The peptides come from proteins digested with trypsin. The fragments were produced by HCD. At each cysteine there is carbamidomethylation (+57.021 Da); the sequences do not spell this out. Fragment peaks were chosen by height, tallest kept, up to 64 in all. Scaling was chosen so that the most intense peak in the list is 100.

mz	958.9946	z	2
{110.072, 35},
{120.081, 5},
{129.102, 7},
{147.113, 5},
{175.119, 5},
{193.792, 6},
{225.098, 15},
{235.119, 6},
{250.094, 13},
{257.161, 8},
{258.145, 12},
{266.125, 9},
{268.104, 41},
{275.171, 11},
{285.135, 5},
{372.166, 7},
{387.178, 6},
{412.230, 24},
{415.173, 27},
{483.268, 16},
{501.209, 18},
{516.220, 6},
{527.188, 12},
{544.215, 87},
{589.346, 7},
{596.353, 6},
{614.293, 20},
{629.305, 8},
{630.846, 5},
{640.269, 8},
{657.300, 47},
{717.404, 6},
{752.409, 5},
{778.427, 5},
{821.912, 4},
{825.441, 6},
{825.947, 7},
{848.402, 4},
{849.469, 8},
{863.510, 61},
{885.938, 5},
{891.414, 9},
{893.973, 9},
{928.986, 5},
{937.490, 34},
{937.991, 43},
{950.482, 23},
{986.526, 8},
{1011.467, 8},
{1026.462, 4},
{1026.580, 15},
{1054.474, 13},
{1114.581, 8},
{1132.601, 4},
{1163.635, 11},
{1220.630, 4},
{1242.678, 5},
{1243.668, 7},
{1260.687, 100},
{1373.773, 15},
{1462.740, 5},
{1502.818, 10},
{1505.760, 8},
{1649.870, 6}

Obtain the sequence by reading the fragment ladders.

The 2+ precursor at m/z 958.9946 corresponds to a neutral mass of 1915.975 Da.

Starting from water plus a proton (19.018), the y series reads from the C-terminus:
y1 147.113: +128.095 = K
y2 275.171: +128.058 = Q
y3 412.230: +137.059 = H
y4 483.268: +71.038 = A
y5 596.353: +113.085 = L/I
y? 863.510: +267.157 = a stretch of undetermined residues
y? 1026.580: +163.070 = Y
y? 1163.635: +137.055 = H
y? 1260.687: +97.052 = P
y? 1373.773: +113.086 = L/I
y? 1502.818: +129.045 = E
y? 1649.870: +147.052 = F
Spacing between the final y ion and MH+: 267.11 = a stretch of undetermined residues

The b series goes from the N-terminus, and its starting value is a proton (1.007):
b? 268.104: +267.097 = a stretch of undetermined residues
b? 415.173: +147.069 = F
b? 544.215: +129.042 = E
b? 657.300: +113.085 = L/I
b? 891.414: +234.114 = a mass that would fit A + Y, or F + S, or H + P
b? 1054.474: +163.060 = Y
b? 1505.760: +451.286 = a stretch of undetermined residues
(MH+ - H2O) less the final b ion: 393.21 = a stretch of undetermined residues

Together the steps give [267.097]FELPHY[267.157]LAHQK, with each open stretch written as its mass. Each L may be isoleucine.

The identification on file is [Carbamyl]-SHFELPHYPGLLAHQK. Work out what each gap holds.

- [Carbamyl]-SH: calculated 267.097, observed 267.097
- PGL: calculated 267.158, observed 267.157
Peptide mass: 1915.969 Da (calculated).

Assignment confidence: 99%
Annotation: imm. H = 110.07; imm. F = 120.08; y_1-H2O = 129.10; y_1 = 147.11; int PH = 235.12; b_2-H2O = 250.09; y_2-H2O = 257.16; y_2-NH3 = 258.15; int HQ = 266.13; b_2 = 268.10; y_2 = 275.17; int HF = 285.14; a_3 = 387.18; y_3 = 412.23; b_3 = 415.17; y_4 = 483.27; a_4 = 516.22; b_4 = 544.22; int PGLLAH = 589.35; y_5 = 596.35; a_5 = 629.31; y_11 2+ = 630.85; b_5 = 657.30; b_14 2+ = 821.91; y_14 2+ = 825.44; y_14 2+ M+1 = 825.95; y_8 = 863.51; b_15 2+ = 885.94; b_7 = 891.41; y_15 2+ = 893.97; prec-NH3 2+ = 950.48; y_9 = 1026.58; b_8 = 1054.47; y_10 = 1163.64; y_11-NH3 = 1243.67; y_11 = 1260.69; y_12 = 1373.77; y_13 = 1502.82; b_13 = 1505.76; y_14 = 1649.87